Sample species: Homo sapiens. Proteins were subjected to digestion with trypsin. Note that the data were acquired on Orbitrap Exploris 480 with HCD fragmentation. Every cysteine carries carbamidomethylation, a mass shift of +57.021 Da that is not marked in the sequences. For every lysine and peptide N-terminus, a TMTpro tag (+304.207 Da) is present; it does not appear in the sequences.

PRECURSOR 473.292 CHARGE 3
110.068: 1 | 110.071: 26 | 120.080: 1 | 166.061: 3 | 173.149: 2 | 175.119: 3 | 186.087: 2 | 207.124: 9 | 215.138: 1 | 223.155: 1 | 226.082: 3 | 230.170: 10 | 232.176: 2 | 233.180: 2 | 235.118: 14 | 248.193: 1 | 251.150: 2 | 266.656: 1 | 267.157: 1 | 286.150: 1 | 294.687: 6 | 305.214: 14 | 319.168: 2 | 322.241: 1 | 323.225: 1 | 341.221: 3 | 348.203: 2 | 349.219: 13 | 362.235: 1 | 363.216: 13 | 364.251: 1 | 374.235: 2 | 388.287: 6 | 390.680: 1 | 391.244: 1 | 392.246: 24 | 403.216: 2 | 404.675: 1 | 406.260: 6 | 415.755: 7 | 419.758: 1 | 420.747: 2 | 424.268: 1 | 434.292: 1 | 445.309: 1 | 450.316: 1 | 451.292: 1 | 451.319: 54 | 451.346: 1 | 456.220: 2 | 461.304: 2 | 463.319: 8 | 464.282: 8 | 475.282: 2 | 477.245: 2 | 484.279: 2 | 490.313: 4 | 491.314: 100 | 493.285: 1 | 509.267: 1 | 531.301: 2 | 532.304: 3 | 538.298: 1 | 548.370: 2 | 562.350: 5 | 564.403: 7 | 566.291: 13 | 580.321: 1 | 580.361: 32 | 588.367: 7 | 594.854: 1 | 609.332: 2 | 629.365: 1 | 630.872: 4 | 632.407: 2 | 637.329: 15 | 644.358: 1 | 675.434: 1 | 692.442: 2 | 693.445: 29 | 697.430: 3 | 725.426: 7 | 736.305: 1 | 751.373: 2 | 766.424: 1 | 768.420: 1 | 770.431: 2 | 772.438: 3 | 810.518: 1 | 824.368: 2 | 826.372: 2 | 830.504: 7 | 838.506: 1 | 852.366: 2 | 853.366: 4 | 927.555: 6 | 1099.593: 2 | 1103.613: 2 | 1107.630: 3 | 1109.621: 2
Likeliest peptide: SVPHLQ(deam)K
Confidence: very high
Other candidates: n/a
Molecular formula: C52[13C]14H110N12[15N]4O17
Measured neutral mass: 1416.854 Da
Residues the ladder does not order: none
What each peak is: 451.319 (y1), 580.361 (y2), 693.445 (y3), 830.504 (y4), 415.755 (y4^2+), 927.555 (y5), 464.282 (y5^2+), 392.246 (b1), 491.314 (b2), 588.367 (b3), 725.426 (b4), 363.216 (b4^2+), 838.506 (b5), 419.758 (b5^2+), 484.279 (b6^2+), 434.292 (y1-NH3), 562.350 (y2-H2O), 675.434 (y3-H2O), 364.251 (a1), 463.319 (a2), 697.430 (a4), 810.518 (a5), 207.124 (int PH-CO), 223.155 (int HL-CO), 235.118 (int PH), 251.150 (int HL), 348.203 (int PHL), 477.245 (int PHLQ(deam)), 110.071 (Imm-H), 305.214 (cleaved tag)